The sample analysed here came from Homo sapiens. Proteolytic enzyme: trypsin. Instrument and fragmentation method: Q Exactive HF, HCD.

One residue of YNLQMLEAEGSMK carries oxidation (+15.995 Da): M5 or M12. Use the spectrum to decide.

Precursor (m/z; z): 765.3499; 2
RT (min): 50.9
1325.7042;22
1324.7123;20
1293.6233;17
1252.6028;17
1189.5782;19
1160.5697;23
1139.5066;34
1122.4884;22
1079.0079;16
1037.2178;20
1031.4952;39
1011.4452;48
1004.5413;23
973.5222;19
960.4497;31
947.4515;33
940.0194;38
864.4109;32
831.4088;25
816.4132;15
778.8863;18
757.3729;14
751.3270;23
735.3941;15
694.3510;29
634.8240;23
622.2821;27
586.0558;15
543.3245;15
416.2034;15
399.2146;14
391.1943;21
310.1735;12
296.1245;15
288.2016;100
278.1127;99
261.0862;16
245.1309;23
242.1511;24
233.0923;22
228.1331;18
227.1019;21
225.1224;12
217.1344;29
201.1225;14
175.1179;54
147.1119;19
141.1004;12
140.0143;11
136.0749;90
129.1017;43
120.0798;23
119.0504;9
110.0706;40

The residue carrying it is M5: YNLQM[+15.9949]LEAEGSMK. There is a fit between y6 at 622.2821, y7 at 751.3270 and y8 at 864.4109 and M5, and none between y6 at 622.2821, y7 at 751.3270 and y8 at 864.4109 and M12.

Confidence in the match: secure, 99%
Annotation:
m/z 129.1017: y1-H2O
m/z 136.0749: immonium Y
m/z 147.1119: y1
m/z 261.0862: b2-NH3
m/z 278.1127: b2
m/z 391.1943: b3
m/z 622.2821: y6
m/z 751.3270: y7
m/z 864.4109: y8
m/z 947.4515: y9-CH4SO
m/z 1011.4452: y9
m/z 1122.4884: y10-NH3
m/z 1139.5066: y10
m/z 1252.6028: y11